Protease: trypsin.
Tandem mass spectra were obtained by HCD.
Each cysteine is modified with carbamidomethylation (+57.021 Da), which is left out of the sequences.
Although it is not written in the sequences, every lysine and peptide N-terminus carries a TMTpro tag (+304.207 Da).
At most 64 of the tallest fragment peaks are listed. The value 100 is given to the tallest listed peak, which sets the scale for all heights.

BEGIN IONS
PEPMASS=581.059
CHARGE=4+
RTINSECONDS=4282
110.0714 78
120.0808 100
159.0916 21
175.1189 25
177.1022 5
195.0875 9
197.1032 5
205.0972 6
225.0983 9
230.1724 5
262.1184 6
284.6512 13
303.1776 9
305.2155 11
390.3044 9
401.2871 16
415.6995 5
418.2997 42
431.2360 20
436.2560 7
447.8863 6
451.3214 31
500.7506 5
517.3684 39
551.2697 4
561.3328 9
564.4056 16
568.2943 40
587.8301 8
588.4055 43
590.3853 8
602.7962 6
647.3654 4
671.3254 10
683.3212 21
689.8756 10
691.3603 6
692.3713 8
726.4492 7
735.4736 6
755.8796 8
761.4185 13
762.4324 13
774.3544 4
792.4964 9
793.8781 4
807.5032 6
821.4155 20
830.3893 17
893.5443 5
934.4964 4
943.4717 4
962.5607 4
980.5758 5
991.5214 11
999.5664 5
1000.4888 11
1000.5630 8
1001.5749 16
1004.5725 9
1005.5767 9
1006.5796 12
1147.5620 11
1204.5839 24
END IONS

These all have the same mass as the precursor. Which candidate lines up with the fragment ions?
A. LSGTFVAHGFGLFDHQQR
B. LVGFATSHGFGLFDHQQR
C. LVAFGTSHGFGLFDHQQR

Answer: C (LVAFGTSHGFGLFDHQQR). In terms of matched b and y ions, the counts are 20 for A, 23 for B and 26 for C.

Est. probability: 0.99
Annotation: immonium H at 110.0714, immonium F at 120.0808, y1 at 175.1189, int. FG-CO at 177.1022, int. HG at 195.0875, int. SH-CO at 197.1032, int. FG at 205.0972, int. SH at 225.0983, int. GFG at 262.1184, y4 2+ at 284.6512, y2 at 303.1776, whole tag at 305.2155, a1 at 390.3044, y6 2+ at 415.6995, b1 at 418.2997, y3 at 431.2360, y11 3+ at 447.8863, y8 2+ at 500.7506, b2 at 517.3684, y4-NH3 at 551.2697, y4 at 568.2943, b9 2+ at 587.8301, b3 at 588.4055, y10 2+ at 602.7962, y11 2+ at 671.3254, y5 at 683.3212, b11 2+ at 689.8756, b4 at 735.4736, b5 at 792.4964, y14 2+ at 793.8781, y6 at 830.3893, b6 at 893.5443, y7 at 943.4717, b7-H2O at 962.5607, b7 at 980.5758, y8 at 1000.4888, y9 at 1147.5620, y10 at 1204.5839